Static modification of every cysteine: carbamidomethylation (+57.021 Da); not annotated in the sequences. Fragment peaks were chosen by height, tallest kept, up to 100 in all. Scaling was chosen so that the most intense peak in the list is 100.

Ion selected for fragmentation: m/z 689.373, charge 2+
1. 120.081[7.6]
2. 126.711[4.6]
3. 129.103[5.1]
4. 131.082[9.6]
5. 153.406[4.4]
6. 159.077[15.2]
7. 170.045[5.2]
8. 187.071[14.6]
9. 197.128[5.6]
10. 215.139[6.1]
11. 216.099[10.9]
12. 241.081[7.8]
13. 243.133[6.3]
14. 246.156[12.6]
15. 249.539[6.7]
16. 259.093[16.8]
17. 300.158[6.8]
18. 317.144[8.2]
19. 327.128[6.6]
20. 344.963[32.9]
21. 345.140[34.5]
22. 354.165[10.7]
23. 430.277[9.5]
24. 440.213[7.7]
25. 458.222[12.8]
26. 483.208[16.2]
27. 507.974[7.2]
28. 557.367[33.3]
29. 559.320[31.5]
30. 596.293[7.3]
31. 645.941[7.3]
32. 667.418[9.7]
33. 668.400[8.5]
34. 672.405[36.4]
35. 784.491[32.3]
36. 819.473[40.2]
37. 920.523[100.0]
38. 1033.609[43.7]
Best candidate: SAGEITFLEALAR (confidence 0.99)
PTMs: none
Chemical formula: C61H100N16O20
Calculated monoisotopic mass: 1376.7300 Da
Matched intensity: 66%
Cleavages seen: 9 of 12
Source protein: Sentrin-specific protease 6 (SENP6, Q9GZR1)
Peak identities: 246.156 y2 | 430.277 y4 | 559.320 y5 | 672.405 y6 | 819.473 y7 | 920.523 y8 | 1033.609 y9 | 159.077 b2 | 216.099 b3 | 345.140 b4 | 458.222 b5 | 327.128 b4-H2O | 440.213 b5-H2O | 131.082 a2 | 317.144 a4 | 187.071 int GE | 197.128 int IT-H2O | 215.139 int IT | 243.133 int EI | 300.158 int GEI | 120.081 Imm-F

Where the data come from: The sample originates from Homo sapiens. The spectra were recorded with HCD fragmentation.